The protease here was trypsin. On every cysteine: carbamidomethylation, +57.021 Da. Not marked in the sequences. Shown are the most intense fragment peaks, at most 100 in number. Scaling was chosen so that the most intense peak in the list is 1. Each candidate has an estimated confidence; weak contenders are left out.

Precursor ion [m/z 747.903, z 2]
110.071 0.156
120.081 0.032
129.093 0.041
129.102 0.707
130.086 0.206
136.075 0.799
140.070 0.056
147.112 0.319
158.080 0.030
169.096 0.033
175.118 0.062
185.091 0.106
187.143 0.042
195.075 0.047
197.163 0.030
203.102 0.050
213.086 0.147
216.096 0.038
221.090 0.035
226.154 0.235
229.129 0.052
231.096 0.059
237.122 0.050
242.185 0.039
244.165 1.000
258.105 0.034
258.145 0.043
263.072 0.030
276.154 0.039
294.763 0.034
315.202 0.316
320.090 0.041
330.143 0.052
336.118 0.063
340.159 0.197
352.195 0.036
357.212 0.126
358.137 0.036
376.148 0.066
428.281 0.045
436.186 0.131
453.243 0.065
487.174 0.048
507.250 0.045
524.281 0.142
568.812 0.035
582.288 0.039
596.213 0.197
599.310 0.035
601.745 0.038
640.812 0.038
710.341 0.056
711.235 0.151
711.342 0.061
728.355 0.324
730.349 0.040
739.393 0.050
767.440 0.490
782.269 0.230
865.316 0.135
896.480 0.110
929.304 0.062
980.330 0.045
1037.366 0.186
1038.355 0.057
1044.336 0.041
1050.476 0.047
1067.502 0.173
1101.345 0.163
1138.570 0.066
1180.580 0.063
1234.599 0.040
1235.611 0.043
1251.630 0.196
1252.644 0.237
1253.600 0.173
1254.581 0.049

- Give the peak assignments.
  129.102: y1-H2O+
130.086: y1-NH3+
147.112: y1+
169.096: int AP
226.154: y2-H2O+
242.185: b2+
244.165: y2+
258.105: int QE
315.202: y3+
340.159: int PGGQ
357.212: b3+
358.137: int DNQ
428.281: y4+
453.243: b4-H2O+
487.174: int DNQE
524.281: int PGGQIA
582.288: b5-NH3+
599.310: b5+
710.341: b6-H2O+
728.355: b6+
739.393: parent-NH3++
767.440: y8+
896.480: y9+
1050.476: b10-NH3+
1067.502: b10+
1138.570: y11+
1180.580: b11+
1234.599: b12-NH3+
1235.611: y12-H2O+
1251.630: b12+
1253.600: y12+

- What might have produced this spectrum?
  KLDNQEPGGQIAPK
ID confidence: 0.90

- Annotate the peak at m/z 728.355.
  You are looking at b6+ at m/z 728.355, which corresponds to the first 6 residues (KLDNQE), charge 1+.

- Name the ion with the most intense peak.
  The signal at m/z 244.165 corresponds to y2+, namely the last 2 residues (PK), charge 1+.